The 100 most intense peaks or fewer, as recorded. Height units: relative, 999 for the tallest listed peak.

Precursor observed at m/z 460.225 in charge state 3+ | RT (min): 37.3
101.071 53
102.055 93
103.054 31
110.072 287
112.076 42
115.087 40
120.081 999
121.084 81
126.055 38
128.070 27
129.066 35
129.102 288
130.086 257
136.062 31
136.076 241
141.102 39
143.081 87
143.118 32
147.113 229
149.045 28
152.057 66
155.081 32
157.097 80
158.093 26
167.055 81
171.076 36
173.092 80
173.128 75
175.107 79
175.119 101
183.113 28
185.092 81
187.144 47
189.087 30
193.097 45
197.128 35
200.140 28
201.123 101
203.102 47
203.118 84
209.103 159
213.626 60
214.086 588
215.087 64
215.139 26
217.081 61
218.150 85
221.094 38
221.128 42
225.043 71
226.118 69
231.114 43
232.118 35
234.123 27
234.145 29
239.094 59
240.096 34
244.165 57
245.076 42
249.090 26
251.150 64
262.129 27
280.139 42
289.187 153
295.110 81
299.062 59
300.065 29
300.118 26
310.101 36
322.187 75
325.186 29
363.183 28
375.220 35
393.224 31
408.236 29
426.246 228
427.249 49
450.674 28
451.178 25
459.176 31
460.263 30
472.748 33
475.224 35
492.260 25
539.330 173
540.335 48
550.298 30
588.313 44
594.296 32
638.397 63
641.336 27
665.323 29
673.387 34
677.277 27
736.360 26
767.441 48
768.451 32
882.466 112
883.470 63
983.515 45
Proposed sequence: FM(ox)TTDEVIHAAK (confidence 90%)
Molecular formula: C60H95N15O20S
Monoisotopic mass: 1377.6599 Da
Explained intensity: 50%
Backbone bonds with an ion: 10 of 11
Precursor neutral mass: 1377.653 Da
Labelled peaks: 147.11 y1 | 218.15 y2 | 289.19 y3 | 426.25 y4 | 213.63 y4 2+ | 539.33 y5 | 638.40 y6 | 767.44 y7 | 882.47 y8 | 983.52 y9 | 492.26 y9 2+ | 295.11 b2 | 129.10 y1-H2O | 130.09 y1-NH3 | 200.14 y2-H2O | 201.12 y2-NH3 | 408.24 y4-H2O | 375.22 y7-H2O 2+ | 231.11 b2-CH4SO | 677.28 b6-CH4SO | 280.14 internal HAA | 322.19 internal IHA | 393.22 internal IHAA | 102.06 imm. E | 110.07 imm. H | 120.08 imm. F | 121.08 imm. F M+1 | 427.25 y4 M+1 | 540.34 y5 M+1 | 768.45 y7 M+1 | 883.47 y8 M+1

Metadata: Source species: Drosophila melanogaster. Proteins were cut into peptides with trypsin. Measured on Q Exactive (HCD).